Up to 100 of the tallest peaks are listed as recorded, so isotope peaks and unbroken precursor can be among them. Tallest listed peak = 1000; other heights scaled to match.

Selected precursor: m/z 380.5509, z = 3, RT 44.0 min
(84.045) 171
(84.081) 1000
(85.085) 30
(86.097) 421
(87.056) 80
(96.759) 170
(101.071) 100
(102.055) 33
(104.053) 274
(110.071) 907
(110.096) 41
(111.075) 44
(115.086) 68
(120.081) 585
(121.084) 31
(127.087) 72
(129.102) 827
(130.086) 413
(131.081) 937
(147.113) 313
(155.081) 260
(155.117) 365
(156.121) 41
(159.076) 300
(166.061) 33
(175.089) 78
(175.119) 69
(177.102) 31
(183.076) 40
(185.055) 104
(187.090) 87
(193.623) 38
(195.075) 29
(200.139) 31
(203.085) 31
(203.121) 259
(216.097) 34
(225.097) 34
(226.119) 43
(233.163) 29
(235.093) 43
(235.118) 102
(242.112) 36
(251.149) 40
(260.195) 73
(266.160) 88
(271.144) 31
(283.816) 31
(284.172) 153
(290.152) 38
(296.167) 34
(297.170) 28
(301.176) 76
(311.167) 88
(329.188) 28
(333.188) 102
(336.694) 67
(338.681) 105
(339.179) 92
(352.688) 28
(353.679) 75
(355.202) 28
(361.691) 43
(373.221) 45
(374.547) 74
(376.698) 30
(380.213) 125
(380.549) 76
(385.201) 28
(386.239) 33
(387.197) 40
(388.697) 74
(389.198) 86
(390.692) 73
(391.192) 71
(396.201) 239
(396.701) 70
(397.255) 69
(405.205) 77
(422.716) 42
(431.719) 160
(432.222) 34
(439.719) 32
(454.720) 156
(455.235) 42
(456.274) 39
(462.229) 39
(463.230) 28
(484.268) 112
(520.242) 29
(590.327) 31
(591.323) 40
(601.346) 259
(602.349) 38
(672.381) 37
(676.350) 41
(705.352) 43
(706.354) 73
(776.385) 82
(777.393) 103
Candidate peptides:
#1 RPMVHTSALK, high, 99%
PTMs: none | Elemental formula: C49H86N16O13S | Calculated mass: 1138.6281 Da | Error: +2.4 ppm | Cleavages seen: 8 of 9 | Protein: xanthine dehydrogenase (TRIADDRAFT_26606, B3S0Q9) | Observed mass: 1138.631 Da | Order not shown by the fragments: R1-P2
Annotated peaks: imm K-NH3 = 84.081, imm K-NH3 iso1 = 85.085, imm L/I = 86.097, imm M = 104.053, imm H = 110.071, imm H iso1 = 111.075, y(1)-H2O+ = 129.102, y(1)-NH3+ = 130.086, y(1)+ = 147.113, y(2)+ = 260.195, y(8)+++ = 296.167, b(5)++ = 311.167, b(6)-H2O++ = 352.688, b(6)++ = 361.691, precursor-H2O+++ = 374.547, precursor+++ = 380.549, b(3)+ = 385.201, b(7)-H2O++ = 396.201, b(7)-H2O++ iso1 = 396.701, b(7)++ = 405.205, b(8)-H2O++ = 431.719, b(8)-H2O++ iso1 = 432.222, a(4)+ = 456.274, b(4)+ = 484.268, b(6)-NH3+ = 705.352

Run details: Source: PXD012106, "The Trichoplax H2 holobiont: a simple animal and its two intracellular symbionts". Organism of origin: Trichoplax sp. H2. Sample details: material: whole animals. Cleavage enzyme: trypsin. Measured on Q Exactive (HCD).